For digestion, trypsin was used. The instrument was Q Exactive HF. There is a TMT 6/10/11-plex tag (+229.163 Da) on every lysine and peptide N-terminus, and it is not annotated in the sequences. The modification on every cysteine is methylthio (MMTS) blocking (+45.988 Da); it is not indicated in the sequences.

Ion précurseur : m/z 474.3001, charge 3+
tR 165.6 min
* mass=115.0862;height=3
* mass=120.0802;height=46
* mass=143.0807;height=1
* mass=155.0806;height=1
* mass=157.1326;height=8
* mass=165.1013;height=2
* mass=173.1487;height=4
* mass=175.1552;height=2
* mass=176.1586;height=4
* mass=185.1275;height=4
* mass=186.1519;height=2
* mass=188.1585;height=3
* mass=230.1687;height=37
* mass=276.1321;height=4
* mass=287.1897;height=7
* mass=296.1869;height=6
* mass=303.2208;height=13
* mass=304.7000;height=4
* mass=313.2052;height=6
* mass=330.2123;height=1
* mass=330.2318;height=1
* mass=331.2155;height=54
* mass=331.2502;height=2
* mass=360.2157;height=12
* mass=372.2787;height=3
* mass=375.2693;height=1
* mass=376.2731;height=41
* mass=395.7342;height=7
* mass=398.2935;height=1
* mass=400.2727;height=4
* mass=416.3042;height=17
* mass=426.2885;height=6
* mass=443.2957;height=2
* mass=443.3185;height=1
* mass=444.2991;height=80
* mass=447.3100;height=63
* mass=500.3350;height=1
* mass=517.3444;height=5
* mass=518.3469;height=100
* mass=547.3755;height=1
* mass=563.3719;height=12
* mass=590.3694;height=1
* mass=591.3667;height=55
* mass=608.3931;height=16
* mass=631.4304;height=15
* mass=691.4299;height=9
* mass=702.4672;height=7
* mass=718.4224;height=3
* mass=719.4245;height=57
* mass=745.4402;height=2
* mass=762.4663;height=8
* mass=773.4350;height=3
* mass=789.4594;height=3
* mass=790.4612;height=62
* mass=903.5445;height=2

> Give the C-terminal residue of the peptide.
Lysine, written K.

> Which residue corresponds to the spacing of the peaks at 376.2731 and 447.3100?
The gap amounts to 71.0369; the matching residue is alanine (A) at residue mass 71.0371.

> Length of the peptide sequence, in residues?
A total of 9 residues.

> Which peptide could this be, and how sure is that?
TIFQAIAAK
Conf.: 99%

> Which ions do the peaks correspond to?
115.09: internal AA-CO | 120.08: immonium F | 143.08: internal AA | 157.13: internal AI-CO | 185.13: internal AI | 230.17: tag ion | 276.13: internal FQ | 303.22: a1 | 331.22: b1 | 376.27: y1 | 416.30: a2 | 426.29: b2-H2O | 444.30: b2 | 447.31: y2 | 500.34: y3-H2O | 518.35: y3 | 563.37: a3 | 591.37: b3 | 631.43: y4 | 691.43: a4 | 702.47: y5 | 719.42: b4 | 762.47: a5 | 773.44: b5-NH3 | 790.46: b5 | 903.54: b6